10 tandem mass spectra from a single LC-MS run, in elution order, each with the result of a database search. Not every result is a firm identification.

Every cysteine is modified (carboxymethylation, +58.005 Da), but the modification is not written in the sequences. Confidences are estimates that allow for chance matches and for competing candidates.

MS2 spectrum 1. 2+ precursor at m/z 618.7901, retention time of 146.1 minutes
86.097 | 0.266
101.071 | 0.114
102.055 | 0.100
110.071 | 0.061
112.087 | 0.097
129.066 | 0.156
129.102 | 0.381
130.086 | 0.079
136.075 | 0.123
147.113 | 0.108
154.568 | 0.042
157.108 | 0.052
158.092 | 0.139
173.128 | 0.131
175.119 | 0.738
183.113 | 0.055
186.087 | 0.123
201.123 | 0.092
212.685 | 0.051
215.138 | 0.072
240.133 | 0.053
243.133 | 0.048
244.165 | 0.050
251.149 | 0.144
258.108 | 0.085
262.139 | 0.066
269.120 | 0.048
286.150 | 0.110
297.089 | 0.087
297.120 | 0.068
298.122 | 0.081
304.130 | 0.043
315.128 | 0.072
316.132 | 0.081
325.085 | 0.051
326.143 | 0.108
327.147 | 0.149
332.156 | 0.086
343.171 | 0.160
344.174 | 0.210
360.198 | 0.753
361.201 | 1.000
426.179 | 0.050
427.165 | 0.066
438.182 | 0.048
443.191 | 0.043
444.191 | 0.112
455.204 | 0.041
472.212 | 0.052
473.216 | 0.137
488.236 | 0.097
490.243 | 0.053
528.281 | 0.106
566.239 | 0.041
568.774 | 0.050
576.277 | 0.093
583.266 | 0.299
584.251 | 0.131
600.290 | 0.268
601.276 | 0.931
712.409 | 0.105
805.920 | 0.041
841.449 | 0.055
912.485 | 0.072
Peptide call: YCAEGGGPVLGR
Confidence: 0.70
Other candidates: other, probability 0.30
Interpreted peaks: L/I immonium (86.097), E immonium (102.055), R-NH3 immonium (112.087), Y immonium (136.075), y1-H2O (157.108), y1-NH3 (158.092), y1 (175.119), a2 (297.089), b2 (325.085), y8 (712.409), y9 (841.449), y10 (912.485)

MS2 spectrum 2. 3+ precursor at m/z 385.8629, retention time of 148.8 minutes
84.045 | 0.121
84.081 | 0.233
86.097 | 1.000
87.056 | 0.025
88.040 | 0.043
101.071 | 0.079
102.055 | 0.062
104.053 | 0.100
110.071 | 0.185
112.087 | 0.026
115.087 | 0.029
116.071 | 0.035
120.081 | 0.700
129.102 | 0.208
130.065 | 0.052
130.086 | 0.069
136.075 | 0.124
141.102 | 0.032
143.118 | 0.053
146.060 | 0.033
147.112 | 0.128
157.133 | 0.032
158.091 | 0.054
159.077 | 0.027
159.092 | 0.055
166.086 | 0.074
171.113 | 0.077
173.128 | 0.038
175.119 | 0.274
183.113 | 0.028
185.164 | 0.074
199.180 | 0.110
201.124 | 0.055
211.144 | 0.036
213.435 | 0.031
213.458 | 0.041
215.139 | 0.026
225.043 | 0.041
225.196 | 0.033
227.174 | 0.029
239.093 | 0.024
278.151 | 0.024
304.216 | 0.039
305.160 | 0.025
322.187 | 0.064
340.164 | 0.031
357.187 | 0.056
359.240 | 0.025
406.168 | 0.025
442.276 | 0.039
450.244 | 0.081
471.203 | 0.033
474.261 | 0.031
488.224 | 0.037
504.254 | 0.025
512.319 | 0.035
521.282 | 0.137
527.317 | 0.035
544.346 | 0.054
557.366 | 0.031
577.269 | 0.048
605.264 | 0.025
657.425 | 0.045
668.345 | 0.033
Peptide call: KNNMFAQFR
Confidence: 0.99
Mass error: +1.2 ppm | Order not fixed by the main ion series: K1-N3
Interpreted peaks: Q-NH3 immonium (84.045), K-NH3 immonium (84.081), N immonium (87.056), Q immonium (101.071), M immonium (104.053), R-NH3 immonium (112.087), F immonium (120.081), y1-NH3 (158.091), y1 (175.119), y2-NH3 (305.160), y2 (322.187), b3-NH3 (340.164), b3 (357.187), y3 (450.244), b4-NH3 (471.203), b4 (488.224), y4-NH3 (504.254), y4 (521.282), y5 (668.345)

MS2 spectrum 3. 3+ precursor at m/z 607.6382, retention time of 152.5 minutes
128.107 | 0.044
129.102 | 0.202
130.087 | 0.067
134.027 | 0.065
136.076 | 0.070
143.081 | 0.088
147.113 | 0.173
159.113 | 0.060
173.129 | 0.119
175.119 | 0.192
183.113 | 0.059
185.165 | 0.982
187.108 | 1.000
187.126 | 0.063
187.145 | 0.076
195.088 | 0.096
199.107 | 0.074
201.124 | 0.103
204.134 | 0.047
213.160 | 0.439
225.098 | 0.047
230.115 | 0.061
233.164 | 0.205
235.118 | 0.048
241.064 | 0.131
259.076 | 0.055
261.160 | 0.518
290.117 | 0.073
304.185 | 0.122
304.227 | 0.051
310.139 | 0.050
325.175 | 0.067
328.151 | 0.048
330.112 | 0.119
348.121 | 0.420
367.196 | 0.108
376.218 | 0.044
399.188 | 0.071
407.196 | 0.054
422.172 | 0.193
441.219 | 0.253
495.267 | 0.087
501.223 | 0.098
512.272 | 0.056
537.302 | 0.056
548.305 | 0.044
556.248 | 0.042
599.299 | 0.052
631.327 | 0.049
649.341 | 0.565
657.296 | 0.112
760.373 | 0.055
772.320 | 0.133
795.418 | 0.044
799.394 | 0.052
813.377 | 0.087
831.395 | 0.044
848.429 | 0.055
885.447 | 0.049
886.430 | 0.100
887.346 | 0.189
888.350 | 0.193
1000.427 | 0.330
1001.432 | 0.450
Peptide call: AAPTEALSMTAQPGPGHGK
Confidence: 0.90
Mass error: +2.2 ppm | Protein match: Phosphatidylinositol-4-phosphate 5-kinase type 1 gamma (PIP5K1C, A0A8I3X3X4) | Taxon: Callithrix jacchus | Order not fixed by the main ion series: P3-T10, A11-Q12, P13-G14, P15-H17
Interpreted peaks: y1-H2O (129.102), y1-NH3 (130.087), b2 (143.081), y1 (147.113), y2-NH3 (187.108), y2 (204.134), PTE-H2O internal (310.139), y7 2+ (325.175), PTE internal (328.151), APTE internal (399.188), y5 (495.267), PTEAL internal (512.272), PTEALS internal (599.299), y7 (649.341), y8-NH3 (760.373), y9 (848.429)

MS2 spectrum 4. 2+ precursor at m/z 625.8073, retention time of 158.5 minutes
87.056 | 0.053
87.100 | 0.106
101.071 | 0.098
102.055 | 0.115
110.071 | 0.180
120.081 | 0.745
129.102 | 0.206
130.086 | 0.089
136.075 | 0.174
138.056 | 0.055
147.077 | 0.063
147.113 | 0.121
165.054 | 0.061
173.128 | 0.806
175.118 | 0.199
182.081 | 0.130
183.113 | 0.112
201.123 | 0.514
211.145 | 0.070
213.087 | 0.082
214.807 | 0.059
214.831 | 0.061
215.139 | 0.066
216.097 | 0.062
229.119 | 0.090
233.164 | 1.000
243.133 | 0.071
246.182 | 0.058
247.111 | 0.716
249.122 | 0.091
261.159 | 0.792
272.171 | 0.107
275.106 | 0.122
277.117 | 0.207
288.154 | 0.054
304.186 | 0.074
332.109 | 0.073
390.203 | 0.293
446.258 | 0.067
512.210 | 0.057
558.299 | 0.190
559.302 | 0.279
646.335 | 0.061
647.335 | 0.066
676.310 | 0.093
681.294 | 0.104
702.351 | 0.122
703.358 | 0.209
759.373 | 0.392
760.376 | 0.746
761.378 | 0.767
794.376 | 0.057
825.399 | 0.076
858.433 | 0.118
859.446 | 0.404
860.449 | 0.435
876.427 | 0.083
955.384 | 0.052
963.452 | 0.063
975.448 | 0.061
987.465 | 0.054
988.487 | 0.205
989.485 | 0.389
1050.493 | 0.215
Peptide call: SLSSSLDDAEVK
Confidence: 0.99
Mass error: -3.0 ppm | Protein match: VAMP associated protein B and C (VAPB, U3EVL0) | Taxon: Callithrix jacchus | Order not fixed by the main ion series: S1-L2, S5-L6, A9-E10
Interpreted peaks: E immonium (102.055), y1-H2O (129.102), y1-NH3 (130.086), y1 (147.113), a2 (173.128), b2-H2O (183.113), b2 (201.123), y2 (246.182), b3 (288.154), y4 (446.258), y6 (676.310), y8 (876.427), y9 (963.452), y10 (1050.493)

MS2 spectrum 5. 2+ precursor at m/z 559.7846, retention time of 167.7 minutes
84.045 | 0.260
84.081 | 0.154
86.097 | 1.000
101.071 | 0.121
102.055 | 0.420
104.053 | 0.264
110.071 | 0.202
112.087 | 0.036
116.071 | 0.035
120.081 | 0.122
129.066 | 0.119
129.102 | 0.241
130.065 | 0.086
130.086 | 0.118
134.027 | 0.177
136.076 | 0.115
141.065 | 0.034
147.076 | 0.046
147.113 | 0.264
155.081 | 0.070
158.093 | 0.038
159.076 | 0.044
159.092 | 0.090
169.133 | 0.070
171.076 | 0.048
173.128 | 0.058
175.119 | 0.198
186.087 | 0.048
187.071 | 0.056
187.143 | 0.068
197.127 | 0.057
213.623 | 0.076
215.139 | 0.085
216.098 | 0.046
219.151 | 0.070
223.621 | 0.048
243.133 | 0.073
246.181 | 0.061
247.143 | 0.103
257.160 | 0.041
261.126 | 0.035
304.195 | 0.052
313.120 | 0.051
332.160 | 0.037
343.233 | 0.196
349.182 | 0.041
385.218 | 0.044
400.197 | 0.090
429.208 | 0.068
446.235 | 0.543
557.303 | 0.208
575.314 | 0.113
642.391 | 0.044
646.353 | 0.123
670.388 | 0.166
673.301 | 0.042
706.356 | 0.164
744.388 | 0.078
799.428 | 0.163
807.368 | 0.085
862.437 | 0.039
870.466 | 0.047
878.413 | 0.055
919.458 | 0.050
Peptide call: GAAGGVMGELTR
Confidence: 0.99
Mass error: -0.3 ppm | Order not fixed by the main ion series: G1-A2, G5-V6, G8-T11
Interpreted peaks: E-H2O immonium (84.045), L/I immonium (86.097), a2 (101.071), E immonium (102.055), M immonium (104.053), R-NH3 immonium (112.087), b2 (129.066), y1-NH3 (158.093), y1 (175.119), AGG internal (186.087), y5-H2O (557.303), y5 (575.314), y6 (706.356), y8 (862.437), y9 (919.458)
Looks chimeric with: RVETALEACSLPSSR (3+, m/z 559.62): y3 (349.182), b3 (385.218), y4 (446.235), y6 (646.353), b6 (670.388), b7 (799.428), y7 (807.368), b8 (870.466)

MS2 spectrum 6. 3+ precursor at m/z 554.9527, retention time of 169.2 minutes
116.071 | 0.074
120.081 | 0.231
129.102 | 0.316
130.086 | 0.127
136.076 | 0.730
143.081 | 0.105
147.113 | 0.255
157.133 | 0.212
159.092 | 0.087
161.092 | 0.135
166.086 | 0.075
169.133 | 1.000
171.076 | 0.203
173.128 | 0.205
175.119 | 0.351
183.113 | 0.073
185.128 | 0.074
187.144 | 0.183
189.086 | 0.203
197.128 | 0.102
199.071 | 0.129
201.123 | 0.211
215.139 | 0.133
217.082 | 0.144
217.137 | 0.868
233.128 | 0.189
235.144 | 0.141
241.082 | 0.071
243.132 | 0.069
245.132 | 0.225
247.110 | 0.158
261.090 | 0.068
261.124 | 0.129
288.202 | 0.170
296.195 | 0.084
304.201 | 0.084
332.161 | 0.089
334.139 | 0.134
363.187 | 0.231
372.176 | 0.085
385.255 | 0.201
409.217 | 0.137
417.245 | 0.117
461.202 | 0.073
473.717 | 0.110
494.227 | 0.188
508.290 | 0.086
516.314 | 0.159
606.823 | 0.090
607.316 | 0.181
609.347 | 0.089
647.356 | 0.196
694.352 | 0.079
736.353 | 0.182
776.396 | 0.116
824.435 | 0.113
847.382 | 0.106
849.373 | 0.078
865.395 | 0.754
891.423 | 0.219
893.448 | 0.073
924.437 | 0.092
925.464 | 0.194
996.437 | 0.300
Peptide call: TSYVSSLTSQSHPLR
Confidence: 0.99
Mass error: -0.6 ppm | Order not fixed by the main ion series: T1-S2, Y3-V4, S5-T8, S9-Q10, S11-H12
Interpreted peaks: Y immonium (136.076), a2 (161.092), b2-H2O (171.076), y1 (175.119), b2 (189.086), y2 (288.202), b3-H2O (334.139), y3 (385.255), y11 2+ (606.823), y5 (609.347), b14-NH3 2+ (736.353), y7 (824.435)
Looks chimeric with: LMEEIMSEK (2+, m/z 555.26): y1 (147.113), b2 (245.132), y3 (363.187), y4 (494.227), y7 (865.395), y8 (996.437)

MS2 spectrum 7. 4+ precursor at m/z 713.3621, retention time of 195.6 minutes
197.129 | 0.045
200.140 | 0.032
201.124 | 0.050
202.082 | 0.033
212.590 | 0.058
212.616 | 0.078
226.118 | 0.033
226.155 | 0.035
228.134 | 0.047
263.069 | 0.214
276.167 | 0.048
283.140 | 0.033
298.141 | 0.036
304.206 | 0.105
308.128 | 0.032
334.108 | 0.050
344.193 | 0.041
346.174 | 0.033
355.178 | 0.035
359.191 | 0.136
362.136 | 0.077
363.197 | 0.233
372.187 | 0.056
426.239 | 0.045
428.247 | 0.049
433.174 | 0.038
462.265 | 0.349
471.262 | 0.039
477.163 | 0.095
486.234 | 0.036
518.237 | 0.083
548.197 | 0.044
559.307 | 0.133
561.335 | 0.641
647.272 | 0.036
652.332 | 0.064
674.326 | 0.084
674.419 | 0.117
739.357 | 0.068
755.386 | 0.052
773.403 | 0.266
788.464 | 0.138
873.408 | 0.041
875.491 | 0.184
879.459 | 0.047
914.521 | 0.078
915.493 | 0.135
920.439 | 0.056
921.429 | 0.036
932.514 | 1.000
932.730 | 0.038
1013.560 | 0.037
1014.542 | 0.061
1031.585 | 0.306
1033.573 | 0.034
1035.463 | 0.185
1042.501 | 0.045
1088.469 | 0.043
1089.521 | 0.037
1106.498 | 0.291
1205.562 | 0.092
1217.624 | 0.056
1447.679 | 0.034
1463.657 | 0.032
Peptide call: APWPVLQSINPAEPHKECPNPKPDK
Confidence: 0.60
Other candidates: other, probability 0.40
Interpreted peaks: b3 (355.178), y3 (359.191), b8 (879.459), y16-NH3 2+ (921.429), y12 (1447.679)

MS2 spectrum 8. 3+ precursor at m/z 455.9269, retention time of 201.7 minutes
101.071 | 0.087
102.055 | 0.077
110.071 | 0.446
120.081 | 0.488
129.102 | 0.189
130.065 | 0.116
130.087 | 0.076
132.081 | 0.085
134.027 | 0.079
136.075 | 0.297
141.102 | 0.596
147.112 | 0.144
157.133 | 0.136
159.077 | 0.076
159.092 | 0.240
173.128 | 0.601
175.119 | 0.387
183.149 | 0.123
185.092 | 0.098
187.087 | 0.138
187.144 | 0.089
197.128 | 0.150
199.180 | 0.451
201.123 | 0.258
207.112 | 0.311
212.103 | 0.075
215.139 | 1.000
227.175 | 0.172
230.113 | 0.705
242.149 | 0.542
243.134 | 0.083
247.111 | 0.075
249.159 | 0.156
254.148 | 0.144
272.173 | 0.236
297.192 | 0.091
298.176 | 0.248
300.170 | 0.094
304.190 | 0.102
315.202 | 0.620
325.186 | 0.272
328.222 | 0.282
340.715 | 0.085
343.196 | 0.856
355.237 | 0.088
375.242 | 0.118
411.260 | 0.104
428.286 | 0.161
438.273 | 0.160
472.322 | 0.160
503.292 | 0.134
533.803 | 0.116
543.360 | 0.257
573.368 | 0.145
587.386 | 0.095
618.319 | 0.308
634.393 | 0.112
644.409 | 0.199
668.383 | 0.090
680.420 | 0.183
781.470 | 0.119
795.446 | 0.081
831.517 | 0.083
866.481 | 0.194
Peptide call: LWSLADHALIAR
Confidence: 0.99
Mass error: +1.8 ppm | Order not fixed by the main ion series: L1-W2, S3-L4, L9-A11
Interpreted peaks: H immonium (110.071), W immonium (159.092), y1 (175.119), a2 (272.173), b2 (300.170), y6 2+ (340.715), y4 (472.322), y10 2+ (533.803), y5 (543.360), y6 (680.420), y7 (795.446), y8 (866.481)

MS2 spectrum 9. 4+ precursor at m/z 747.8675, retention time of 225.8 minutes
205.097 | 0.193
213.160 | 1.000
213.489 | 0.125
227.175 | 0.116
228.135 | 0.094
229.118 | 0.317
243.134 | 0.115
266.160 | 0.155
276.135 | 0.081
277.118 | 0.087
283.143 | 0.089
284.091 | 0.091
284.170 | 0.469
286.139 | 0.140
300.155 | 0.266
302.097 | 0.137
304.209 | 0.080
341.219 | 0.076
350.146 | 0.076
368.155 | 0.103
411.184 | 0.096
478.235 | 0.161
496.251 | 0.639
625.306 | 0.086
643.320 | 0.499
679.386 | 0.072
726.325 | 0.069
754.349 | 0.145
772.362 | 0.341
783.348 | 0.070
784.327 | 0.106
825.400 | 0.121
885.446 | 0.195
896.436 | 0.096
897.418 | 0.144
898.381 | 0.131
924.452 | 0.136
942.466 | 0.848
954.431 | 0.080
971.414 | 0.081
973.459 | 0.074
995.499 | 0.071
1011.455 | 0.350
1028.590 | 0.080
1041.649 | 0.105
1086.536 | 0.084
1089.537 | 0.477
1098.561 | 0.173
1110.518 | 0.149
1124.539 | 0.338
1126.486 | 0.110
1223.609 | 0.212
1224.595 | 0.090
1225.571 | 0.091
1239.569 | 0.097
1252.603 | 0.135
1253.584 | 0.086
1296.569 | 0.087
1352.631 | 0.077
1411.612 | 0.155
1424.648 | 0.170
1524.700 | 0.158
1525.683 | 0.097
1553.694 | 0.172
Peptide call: VLLDAVCSHLNLVEGDYFGLEFPDHK
Confidence: 0.90
Mass error: +1.1 ppm | Protein match: FERM, ARHGEF and pleckstrin domain-containing protein 1 (FARP1, A0A5F4WFA7) | Taxon: Callithrix jacchus | Order not fixed by the main ion series: V1-L2, L3-N11, L12-V13, G15-D16, P23-D24, H25-K26
Interpreted peaks: FG internal (205.097), b2 (213.160), LL internal (227.175), LN internal (228.135), LD internal (229.118), LE internal (243.134), y2-H2O (266.160), EF internal (277.118), y2 (284.170), DAV internal (286.139), LDA internal (300.155), EGD internal (302.097), LNL internal (341.219), PDH internal (350.146), y4 (496.251), y5-H2O (625.306), y5 (643.320), y6-H2O (754.349), y6 (772.362), y7 (885.446), y8-H2O (924.452), y8 (942.466), y9 (1089.537), b11 (1223.609), y10 (1252.603), y12 (1424.648), y13 (1553.694)

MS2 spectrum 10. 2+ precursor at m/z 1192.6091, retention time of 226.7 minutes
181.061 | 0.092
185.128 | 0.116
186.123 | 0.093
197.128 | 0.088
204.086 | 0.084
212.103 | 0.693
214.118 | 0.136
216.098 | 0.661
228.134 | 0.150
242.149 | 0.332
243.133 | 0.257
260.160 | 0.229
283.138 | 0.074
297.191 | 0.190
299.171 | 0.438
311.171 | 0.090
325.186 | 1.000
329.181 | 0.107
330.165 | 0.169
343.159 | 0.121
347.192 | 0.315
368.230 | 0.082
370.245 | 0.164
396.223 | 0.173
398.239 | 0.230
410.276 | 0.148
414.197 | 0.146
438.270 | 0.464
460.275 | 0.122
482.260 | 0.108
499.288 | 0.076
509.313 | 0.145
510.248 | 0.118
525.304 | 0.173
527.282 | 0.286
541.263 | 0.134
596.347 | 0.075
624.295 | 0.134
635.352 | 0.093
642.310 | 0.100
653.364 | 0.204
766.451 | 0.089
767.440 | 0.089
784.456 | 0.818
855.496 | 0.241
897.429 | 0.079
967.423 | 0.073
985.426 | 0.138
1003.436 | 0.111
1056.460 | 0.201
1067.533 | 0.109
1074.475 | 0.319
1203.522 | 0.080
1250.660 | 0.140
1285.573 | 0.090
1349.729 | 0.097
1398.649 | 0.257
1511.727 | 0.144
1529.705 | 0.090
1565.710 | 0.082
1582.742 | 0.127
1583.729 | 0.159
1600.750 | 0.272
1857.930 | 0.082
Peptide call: ALNVEPDGTGLTCSLAPNIISQL
Confidence: 0.65
Other candidates: ALNVEPDGTGLTCSLAPNILSQL, probability 0.35
The I/L forms fit the peaks equally well.
Interpreted peaks, assuming the first: b2 (185.128), GTG internal (216.098), y2-H2O (242.149), y2-NH3 (243.133), y2 (260.160), APN internal (283.138), b3 (299.171), PNI internal (325.186), y3-H2O (329.181), y3-NH3 (330.165), NVE internal (343.159), y3 (347.192), a4 (370.245), LAPN internal (396.223), b4 (398.239), PNII internal (438.270), y4 (460.275), a5 (499.288), PNIIS internal (525.304), b5 (527.282), PDGTGL internal (541.263), PNIISQ internal (653.364), y7-H2O (766.451), y7 (784.456), y8 (855.496), b9 (897.429), b11 (1067.533), b15 (1529.705), b16-H2O (1582.742), b16-NH3 (1583.729), b16 (1600.750), y18 (1857.930)

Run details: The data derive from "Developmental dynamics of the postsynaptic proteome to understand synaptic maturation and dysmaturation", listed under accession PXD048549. Species in the dataset: Callithrix jacchus and Mus musculus. Recorded for this sample: health: normal; time: adult; extract: postsynaptic density fraction. Protease: trypsin. Acquisition details: instrument Q Exactive HF-X, fragmentation HCD.